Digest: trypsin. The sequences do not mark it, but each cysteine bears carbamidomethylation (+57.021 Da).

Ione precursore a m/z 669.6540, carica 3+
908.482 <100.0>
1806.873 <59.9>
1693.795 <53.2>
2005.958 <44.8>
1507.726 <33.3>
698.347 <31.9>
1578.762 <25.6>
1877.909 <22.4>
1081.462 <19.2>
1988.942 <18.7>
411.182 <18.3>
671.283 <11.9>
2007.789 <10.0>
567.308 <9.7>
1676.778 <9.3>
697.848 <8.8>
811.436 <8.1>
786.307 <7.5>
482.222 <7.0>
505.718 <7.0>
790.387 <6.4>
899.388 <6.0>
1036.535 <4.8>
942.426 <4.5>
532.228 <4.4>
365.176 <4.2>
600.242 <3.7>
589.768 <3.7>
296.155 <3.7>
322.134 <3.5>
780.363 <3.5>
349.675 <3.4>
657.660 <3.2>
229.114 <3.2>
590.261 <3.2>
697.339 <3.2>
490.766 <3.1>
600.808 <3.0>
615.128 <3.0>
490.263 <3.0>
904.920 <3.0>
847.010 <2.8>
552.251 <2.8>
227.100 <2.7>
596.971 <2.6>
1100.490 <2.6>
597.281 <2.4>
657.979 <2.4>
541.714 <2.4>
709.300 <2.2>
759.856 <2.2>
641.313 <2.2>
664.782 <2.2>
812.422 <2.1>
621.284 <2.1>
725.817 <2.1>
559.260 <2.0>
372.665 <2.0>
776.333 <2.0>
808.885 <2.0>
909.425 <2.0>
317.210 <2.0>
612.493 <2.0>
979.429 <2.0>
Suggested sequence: EALDANGHYGAPIMSYAVK
Certainty: confident
Modifications: none | Molecular formula: C89H135N23O28S | Precursor mass error: -8.3 ppm | Matched intensity: 71% | Bonds covered: 14 of 18 | Measured neutral mass: 2005.940 Da | Order not fixed by the main ion series: H8-Y9, S15-Y16, A17-K19
Matched peaks:
* 317.210 = y3
* 567.308 = y5
* 698.347 = y6
* 349.675 = y6^2
* 811.436 = y7
* 908.482 = y8
* 490.263 = y9^2
* 1036.535 = y10
* 697.339 = y13^2
* 1507.726 = y14
* 1578.762 = y15
* 1693.795 = y16
* 1806.873 = y17
* 1877.909 = y18
* 671.283 = b7
* 1676.778 = y16-NH3
* 296.155 = b3-H2O
* 411.182 = b4-H2O
* 482.222 = b5-H2O
* 505.718 = b10-H2O^2
* 1081.462 = b11-H2O
* 589.768 = b12-H2O^2
* 590.261 = b12-NH3^2
* 229.114 = int. LD
* 322.134 = int. SYA
* 490.766 = y9^2+i